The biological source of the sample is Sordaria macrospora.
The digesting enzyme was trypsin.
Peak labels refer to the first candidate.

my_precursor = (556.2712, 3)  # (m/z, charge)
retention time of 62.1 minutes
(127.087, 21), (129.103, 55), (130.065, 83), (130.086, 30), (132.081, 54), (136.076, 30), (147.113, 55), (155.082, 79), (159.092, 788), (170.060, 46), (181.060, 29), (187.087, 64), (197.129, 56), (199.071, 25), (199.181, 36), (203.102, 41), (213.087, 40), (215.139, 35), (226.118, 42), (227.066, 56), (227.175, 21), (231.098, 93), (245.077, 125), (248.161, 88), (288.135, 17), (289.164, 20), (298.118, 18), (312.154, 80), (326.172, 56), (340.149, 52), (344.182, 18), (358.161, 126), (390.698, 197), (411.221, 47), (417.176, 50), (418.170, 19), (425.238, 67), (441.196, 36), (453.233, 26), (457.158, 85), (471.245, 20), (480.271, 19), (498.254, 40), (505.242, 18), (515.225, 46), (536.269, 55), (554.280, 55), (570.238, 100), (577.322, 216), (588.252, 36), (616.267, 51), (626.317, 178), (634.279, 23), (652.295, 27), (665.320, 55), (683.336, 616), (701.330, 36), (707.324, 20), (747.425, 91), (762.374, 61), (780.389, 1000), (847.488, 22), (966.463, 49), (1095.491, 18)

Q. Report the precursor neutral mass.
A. 1665.792 Da, i.e. (m/z − 1.00728) × 3.

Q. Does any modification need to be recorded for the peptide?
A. No, nothing to report.

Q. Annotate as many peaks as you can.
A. y1 at 147.113, y2 at 248.161, y3 at 411.221, y4 at 498.254, y6 at 626.317, y7 at 683.336, y8 at 780.389, y8 2+ at 390.698, y9 at 966.463, b2 at 245.077, b3 at 358.161, b4 at 471.245, b6 at 701.330, y1-H2O at 129.103, y1-NH3 at 130.086, y7-H2O at 665.320, y8-H2O at 762.374, b2-H2O at 227.066, b3-H2O at 340.149, b4-H2O at 453.233, b5-H2O at 554.280, int(PG-CO) at 127.087, int(PG) at 155.082, int(IT-H2O) at 197.129, int(II-CO) at 199.181, int(TE-CO) at 203.102, int(TE-H2O) at 213.087, int(IT) at 215.139, int(PGA) at 226.118, int(II) at 227.175, int(TE) at 231.098, int(ITE-H2O) at 326.172, int(ITE) at 344.182, int(TEW) at 417.176, imm(Y) at 136.076, imm(W) at 159.092

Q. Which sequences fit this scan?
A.
1. EDIITEWPGAGSYTK - 99%